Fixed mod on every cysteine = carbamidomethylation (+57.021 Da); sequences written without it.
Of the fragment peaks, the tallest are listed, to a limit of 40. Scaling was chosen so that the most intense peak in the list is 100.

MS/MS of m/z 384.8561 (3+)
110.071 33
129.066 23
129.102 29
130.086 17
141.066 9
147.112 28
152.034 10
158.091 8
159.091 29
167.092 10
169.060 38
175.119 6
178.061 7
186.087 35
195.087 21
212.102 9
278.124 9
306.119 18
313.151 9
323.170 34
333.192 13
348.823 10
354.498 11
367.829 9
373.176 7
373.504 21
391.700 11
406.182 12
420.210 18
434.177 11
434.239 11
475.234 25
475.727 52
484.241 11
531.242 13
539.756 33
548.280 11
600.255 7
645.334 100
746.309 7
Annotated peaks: y1 147.112; y2 333.192; y3 434.239; y4 548.280; y5 645.334; y5++ 323.170; y6++ 391.700; y7++ 420.210; y8++ 484.241; b2 186.087; y1-H2O 129.102; y1-NH3 130.086; y8-H2O++ 475.234; y8-NH3++ 475.727; y9-NH3++ 539.756; b2-NH3 169.060; a2 158.091; internal GH-CO 167.092; internal GH 195.087; internal PN 212.102; internal PNT 313.151; internal GHPN 406.182; Imm-H 110.071; Imm-W 159.091
Candidates, best first:
- GQQGHPNTWK: 99%
Molecular formula: C50H73N17O15
Calculated monoisotopic mass: 1151.5472 Da
Bond coverage: 8 of 9
Source protein: Lipoma-preferred partner (LPP, Q93052)
Observed mass: 1151.546 Da
Stretches of unproven order: G1-Q2

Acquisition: The sample material stems from Homo sapiens. Frag. method: HCD.